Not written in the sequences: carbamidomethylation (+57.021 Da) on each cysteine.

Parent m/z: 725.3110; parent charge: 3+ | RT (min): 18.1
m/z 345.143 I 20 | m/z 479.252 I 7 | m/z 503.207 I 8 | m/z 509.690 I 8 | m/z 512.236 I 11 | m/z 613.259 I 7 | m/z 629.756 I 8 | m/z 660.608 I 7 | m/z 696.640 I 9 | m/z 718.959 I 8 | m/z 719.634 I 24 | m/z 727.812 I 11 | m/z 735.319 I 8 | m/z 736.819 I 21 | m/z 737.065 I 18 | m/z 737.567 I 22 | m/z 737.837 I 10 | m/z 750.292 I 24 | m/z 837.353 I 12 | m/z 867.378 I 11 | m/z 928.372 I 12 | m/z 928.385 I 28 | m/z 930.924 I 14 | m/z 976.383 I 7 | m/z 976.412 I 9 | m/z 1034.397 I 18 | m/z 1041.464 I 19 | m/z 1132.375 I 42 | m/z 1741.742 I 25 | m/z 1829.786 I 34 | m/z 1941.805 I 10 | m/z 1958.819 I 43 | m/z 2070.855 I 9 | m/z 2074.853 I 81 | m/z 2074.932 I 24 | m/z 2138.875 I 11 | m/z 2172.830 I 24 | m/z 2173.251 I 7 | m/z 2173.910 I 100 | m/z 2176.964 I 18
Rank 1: SQESGGTESAANPT[Phospho]PS[Phospho]PIRK (prob. 55%); another sequence or form (prob. 45%)
Interpreted peaks:
b3 345.14
y8-98^2 479.25
parent-17^3 719.63
y18-98^2 930.92
y17 1829.79
y18-17 1941.81
y18 1958.82
parent 2173.91

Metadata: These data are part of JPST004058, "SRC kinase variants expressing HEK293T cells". The sample is from Homo sapiens. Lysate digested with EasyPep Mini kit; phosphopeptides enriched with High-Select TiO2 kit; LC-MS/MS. Recorded for this sample: strain: HEK293T; material: cell lysate; extract: TiO2 phosphopeptide enrichment. The peptides come from proteins digested with trypsin.